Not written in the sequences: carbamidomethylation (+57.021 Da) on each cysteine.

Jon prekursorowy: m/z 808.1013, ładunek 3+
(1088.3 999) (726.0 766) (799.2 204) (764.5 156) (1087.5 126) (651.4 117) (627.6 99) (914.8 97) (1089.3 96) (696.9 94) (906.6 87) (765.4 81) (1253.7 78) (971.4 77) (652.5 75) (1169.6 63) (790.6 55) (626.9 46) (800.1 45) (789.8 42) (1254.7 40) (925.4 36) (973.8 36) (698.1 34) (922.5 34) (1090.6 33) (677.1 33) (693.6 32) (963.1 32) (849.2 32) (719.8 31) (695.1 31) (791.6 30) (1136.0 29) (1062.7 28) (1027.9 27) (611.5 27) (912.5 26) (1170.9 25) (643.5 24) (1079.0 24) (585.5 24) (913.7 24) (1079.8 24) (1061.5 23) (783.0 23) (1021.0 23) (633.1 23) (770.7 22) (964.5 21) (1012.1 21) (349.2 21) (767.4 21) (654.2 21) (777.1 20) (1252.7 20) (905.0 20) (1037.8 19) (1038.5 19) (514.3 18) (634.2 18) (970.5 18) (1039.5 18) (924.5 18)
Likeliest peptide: IK(+6)PHLMSQEVPEDWDK(+6)QPVK(+6)
Match confidence: almost certain
Alternative assignments: nothing close
Theoretical neutral mass: 2421.2861 Da
Error: -1.6 ppm
Intensity explained: 31%
Backbone bonds with an ion: 6 of 19
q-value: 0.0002
Organism: Mus musculus
Neutral mass: 2421.282 Da
Stretches of unproven order: I1-K2, P3-L5, M6-V10, P11-D13, W14-D15, K16-Q17, P18-K20
Fragment annotation: 349.2 [y3] | 912.5 [y7] | 627.6 [y10(2+)] | 914.8 [y15(2+)] | 1088.3 [y18(2+)] | 1169.6 [b10] | 906.6 [b15(2+)]

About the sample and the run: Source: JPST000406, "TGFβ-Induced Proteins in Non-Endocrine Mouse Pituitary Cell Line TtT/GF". Biological source: Mus musculus. Recorded for this sample: strain: TtT/GF; material: cultured cells; silac mix: vehicle (light) and SB431542 TGFβ receptor I inhibitor (heavy); fraction: fraction 10. Protease: trypsin. The measurements were made on LTQ Orbitrap. Fragment masses are of low resolution, good to about 0.5 m/z.